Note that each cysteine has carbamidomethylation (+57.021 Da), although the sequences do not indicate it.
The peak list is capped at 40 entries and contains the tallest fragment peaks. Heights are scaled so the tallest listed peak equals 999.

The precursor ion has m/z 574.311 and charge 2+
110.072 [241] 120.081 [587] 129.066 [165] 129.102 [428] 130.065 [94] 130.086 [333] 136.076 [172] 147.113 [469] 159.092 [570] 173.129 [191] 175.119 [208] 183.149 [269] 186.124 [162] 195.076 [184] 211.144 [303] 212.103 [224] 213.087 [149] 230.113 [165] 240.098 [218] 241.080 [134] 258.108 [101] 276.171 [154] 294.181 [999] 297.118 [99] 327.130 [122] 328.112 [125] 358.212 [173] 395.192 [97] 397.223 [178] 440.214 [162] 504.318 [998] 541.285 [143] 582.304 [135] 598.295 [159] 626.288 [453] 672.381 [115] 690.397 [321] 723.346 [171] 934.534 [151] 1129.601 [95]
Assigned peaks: 147.113 -> y1 +K, 294.181 -> y2 +F, 504.318 -> y4 +PI, 690.397 -> y5 +W, 258.108 -> b2 +QE, 129.102 -> y1-H2O, 130.086 -> y1-NH3, 276.171 -> y2-H2O, 240.098 -> b2-H2O, 241.080 -> b2-NH3, 327.130 -> b3-H2O, 328.112 -> b3-NH3, 440.214 -> b4-H2O, 626.288 -> b5-H2O, 723.346 -> b6-H2O, 230.113 -> a2, 183.149 -> internal PI-CO, 211.144 -> internal PI, 358.212 -> internal PIF, 397.223 -> internal LWP, 120.081 -> imm(F), 159.092 -> imm(W)
Hits:
- QESLWPIFK, confident, 99%
Molecular formula: C56H82N12O14; Calculated mass: 1146.6073 Da; Explained intensity: 73%; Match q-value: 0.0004; From protein: Protein BUD31 homolog (LOC118264115, A0A2H1VBF8); Precursor neutral mass: 1146.607 Da; Residues the ladder does not order: Q1-E2, S3-L4, P6-I7

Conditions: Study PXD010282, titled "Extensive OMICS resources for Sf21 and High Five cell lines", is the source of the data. Organisms in this study: Spodoptera frugiperda and Trichoplusia ni. The peptides come from proteins digested with trypsin. Note that fragments of known charge are reported as if singly charged.